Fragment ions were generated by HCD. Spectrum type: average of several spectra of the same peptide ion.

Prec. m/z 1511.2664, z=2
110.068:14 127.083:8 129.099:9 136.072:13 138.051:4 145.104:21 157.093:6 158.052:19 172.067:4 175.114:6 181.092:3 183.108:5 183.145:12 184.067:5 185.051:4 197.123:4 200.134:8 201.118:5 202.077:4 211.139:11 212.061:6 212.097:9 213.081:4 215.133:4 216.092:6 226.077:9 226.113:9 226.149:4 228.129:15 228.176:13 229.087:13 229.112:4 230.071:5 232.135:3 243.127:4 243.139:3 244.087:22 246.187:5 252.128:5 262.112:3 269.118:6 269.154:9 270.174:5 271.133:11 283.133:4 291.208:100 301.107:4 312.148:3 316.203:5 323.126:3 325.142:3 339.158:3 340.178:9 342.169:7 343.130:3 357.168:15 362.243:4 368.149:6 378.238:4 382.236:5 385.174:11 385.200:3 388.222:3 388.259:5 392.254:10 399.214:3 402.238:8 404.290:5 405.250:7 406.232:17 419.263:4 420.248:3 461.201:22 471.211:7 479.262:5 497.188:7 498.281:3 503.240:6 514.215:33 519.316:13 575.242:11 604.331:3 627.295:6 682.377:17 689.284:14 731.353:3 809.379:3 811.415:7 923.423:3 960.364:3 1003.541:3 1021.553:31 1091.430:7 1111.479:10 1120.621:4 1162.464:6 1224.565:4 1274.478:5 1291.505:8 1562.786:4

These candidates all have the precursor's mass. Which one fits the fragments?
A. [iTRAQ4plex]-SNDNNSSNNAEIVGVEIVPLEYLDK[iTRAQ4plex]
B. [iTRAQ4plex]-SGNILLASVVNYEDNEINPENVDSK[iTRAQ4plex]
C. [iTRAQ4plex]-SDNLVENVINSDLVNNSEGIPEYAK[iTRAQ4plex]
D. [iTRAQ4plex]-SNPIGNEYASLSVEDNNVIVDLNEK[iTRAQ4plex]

[iTRAQ4plex]-SNDNNSSNNAEIVGVEIVPLEYLDK[iTRAQ4plex], option A.

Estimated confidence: firm, 99%
Ions assigned: immonium Y at 136.07, whole tag at 145.10, b1 at 232.14, internal-IVG at 270.17, y1 at 291.21, internal-PLE at 340.18, internal-VGVE at 385.20, y2-H2O at 388.22, internal-EIVG at 399.21, y2 at 406.23, b3 at 461.20, internal-PLEY at 503.24, y3 at 519.32, b4 at 575.24, y4 at 682.38, b5 at 689.28, internal-PLEYLD at 731.35, y5 at 811.42, b8-NH3 at 960.36, y7-H2O at 1003.54, y7 at 1021.55, b9 at 1091.43, y8 at 1120.62, b10 at 1162.46, b11-NH3 at 1274.48, b11 at 1291.51